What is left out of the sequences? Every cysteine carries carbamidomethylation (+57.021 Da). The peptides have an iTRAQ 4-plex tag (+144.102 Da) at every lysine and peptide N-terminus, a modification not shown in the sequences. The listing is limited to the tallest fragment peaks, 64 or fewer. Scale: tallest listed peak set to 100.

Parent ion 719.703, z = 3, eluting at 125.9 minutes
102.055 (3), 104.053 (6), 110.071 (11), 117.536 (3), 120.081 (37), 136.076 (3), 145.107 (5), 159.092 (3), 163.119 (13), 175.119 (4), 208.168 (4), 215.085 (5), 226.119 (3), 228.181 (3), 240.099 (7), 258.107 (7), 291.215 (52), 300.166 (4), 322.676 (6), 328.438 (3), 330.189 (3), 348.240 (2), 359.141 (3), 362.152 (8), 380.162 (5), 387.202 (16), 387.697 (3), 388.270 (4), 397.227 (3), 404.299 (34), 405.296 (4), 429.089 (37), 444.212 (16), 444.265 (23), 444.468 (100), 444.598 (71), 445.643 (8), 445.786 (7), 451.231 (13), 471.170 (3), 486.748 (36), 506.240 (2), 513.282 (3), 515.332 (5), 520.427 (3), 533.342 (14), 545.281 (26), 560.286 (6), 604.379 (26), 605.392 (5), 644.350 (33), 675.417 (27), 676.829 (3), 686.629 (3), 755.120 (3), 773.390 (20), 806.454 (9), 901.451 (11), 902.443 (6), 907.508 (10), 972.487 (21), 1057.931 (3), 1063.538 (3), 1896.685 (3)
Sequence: NATNVEQAFMTMAAEIK - firm, 99%
Modifications: only the fixed ones
Molecular formula: C87[13C]6H153N23[15N]2O29S2
Calculated mass: 2156.0849 Da
Explained intensity: 46%
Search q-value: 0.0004
Observed mass: 2156.087 Da
Order not fixed by the main ion series: N1-A2, T3-N4, F9-M10
Fragment assignments: 102.055 immonium E, 104.053 immonium M, 120.081 immonium F, 240.099 int EQ-H2O, 258.107 int EQ, 291.215 y1, 330.189 b2, 362.152 int FMT-H2O, 380.162 int FMT, 404.299 y2, 444.212 int TNVE, 515.332 y3-H2O, 533.342 y3, 545.281 b4, 604.379 y4, 644.350 b5, 675.417 y5, 773.390 b6, 806.454 y6, 901.451 b7, 907.508 y7, 972.487 b8

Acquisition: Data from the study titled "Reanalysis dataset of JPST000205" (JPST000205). The sample was sourced from Homo sapiens. Sample details: strain: HCT116; material: cells; health: colorectal cancer; itraq mix: metastatic clone (116, 117) vs non-metastatic parent clone (114, 115). Peptides were produced with trypsin as the protease. MS/MS acquired on LTQ Orbitrap Velos.